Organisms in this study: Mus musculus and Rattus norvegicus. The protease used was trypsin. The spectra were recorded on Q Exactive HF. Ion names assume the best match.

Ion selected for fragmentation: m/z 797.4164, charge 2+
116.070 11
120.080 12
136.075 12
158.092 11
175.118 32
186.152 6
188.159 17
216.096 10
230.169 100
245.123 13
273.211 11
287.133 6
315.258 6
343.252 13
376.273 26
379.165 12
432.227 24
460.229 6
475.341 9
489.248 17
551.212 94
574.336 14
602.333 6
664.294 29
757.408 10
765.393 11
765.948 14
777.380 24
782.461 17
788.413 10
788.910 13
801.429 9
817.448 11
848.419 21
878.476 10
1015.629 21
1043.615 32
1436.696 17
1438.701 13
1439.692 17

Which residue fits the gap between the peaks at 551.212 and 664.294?
The match is leucine or isoleucine (L/I): gap 113.082, residue mass 113.084.

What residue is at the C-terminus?
Arginine, written R.

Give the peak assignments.
  175.118 y1 +R
  817.448 y8
  1043.615 y10 +LL
  379.165 b1 +(+229.16)-C(+45.99)
  551.212 b3 +GD
  664.294 b4 +L
  777.380 b5 +L
  848.419 b6 +A
  158.092 y1-NH3
  245.123 y2-NH3
  788.413 precursor-H2O++
  216.096 internal SQ
  287.133 internal ASQ
  230.169 whole tag
  788.910 precursor-H2O++ 13C

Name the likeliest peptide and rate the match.
(+229.16)-C(+45.99)GDLLAASQVVSR
Conf.: secure, 99%
Probable second peptide in the scan: (+229.16)-SDGIYIINLK(+229.16)/2 at m/z 797.48, with y1 376.273, b2 432.227, b3 489.248, b4 602.333, b5 765.393, b6 878.476